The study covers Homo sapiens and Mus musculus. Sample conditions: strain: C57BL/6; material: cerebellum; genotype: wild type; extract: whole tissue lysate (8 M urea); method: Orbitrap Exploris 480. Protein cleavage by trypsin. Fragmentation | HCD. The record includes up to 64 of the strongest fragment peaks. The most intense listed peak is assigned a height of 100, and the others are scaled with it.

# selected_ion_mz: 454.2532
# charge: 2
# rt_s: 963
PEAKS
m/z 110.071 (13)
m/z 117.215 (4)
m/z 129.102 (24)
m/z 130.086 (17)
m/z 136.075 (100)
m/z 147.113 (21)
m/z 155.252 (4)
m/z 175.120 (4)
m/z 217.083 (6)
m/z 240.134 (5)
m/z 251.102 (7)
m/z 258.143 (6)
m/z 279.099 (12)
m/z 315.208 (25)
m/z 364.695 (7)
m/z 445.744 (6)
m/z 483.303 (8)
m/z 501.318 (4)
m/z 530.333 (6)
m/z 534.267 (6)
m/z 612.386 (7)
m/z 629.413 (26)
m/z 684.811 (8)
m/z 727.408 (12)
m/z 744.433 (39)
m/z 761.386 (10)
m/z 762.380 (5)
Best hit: YDVRVQK
P(correct): 0.99
PTMs: none; Chemical formula: C40H66N12O12; Mass error: -0.5 ppm; Share of listed intensity explained: 85%; Bond coverage: 5 of 6; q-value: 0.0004; Neutral mass: 906.492 Da
Peak labels:
- 129.102: y1-H2O
- 130.086: y1-NH3
- 136.075: imm Y
- 147.113: y1
- 251.102: a2
- 258.143: y2-NH3
- 279.099: b2
- 315.208: y5++
- 445.744: p-NH3++
- 483.303: int. VRVQ
- 530.333: y4
- 534.267: b4
- 612.386: y5-NH3
- 629.413: y5
- 727.408: y6-NH3
- 744.433: y6
- 761.386: b6